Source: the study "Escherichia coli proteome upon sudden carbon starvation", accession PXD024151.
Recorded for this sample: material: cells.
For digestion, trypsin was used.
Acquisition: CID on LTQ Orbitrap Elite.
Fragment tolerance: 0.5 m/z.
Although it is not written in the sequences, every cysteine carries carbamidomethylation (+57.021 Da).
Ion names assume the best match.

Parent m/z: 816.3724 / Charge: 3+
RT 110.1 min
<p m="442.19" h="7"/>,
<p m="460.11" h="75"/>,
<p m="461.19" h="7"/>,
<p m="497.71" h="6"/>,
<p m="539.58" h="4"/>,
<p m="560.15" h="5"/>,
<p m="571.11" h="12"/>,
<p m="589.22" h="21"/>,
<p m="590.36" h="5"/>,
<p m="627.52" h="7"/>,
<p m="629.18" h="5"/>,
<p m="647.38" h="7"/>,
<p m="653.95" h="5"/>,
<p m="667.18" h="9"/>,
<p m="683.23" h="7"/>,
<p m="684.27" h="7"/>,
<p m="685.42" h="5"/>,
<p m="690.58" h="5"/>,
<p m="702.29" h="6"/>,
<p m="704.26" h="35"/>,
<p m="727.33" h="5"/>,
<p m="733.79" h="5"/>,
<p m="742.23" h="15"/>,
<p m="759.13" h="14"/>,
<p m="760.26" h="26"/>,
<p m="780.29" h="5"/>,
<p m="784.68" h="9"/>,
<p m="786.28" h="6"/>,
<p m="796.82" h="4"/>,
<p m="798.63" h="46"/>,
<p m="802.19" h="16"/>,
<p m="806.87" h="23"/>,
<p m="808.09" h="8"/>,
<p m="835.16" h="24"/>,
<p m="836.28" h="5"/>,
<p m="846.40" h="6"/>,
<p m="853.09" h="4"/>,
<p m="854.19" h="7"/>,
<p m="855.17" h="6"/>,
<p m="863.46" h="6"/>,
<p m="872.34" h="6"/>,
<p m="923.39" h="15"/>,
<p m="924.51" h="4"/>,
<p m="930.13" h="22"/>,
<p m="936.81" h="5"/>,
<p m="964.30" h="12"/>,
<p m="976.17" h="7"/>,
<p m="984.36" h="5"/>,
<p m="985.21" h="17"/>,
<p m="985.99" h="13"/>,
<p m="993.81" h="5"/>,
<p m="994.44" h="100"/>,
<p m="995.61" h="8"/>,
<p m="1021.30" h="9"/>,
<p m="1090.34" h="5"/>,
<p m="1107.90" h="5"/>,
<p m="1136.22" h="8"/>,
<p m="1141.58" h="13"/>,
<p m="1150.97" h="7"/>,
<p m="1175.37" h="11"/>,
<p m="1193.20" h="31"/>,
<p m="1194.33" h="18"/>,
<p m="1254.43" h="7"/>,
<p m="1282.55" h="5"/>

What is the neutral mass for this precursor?
The expression (m/z − 1.00728) × 3 evaluates to 2446.095 Da.

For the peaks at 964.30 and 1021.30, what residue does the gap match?
The difference is 57.00, which corresponds to glycine (G), residue mass 57.02.

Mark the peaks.
m/z 460.11: y4
m/z 589.22: y5 +E
m/z 704.26: y6 +D
m/z 835.16: y7 +M
m/z 964.30: y8 +E
m/z 1021.30: y9 +G
m/z 1193.20: y11 +GD
m/z 727.33: y13 2+ +FL
m/z 560.15: b5
m/z 760.26: b7 +TV
m/z 923.39: b8 +Y
m/z 497.71: b9 2+ +A
m/z 1141.58: b10 +F
m/z 806.87: b15 2+
m/z 872.34: b16 2+ +M
m/z 930.13: b17 2+ +D
m/z 1150.97: b21 2+
m/z 442.19: y4-H2O
m/z 1175.37: y11-H2O
m/z 571.11: b10 2+ or y5-H2O
m/z 742.23: b14 2+ or b7-H2O
m/z 994.44: b9 or b18 2+
m/z 461.19: y4 13C
m/z 590.36: y5 13C
m/z 836.28: y7 13C
m/z 924.51: b8 13C
m/z 1194.33: y11 13C

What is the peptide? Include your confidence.
1. DTSKQTVYAFLGDGEMDEPESK [high, 99%]

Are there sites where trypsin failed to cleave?
Missed cleavages: 1; C-terminal to K4.

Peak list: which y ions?
y4, y5, y6, y7, y8, y9, y11 and y13.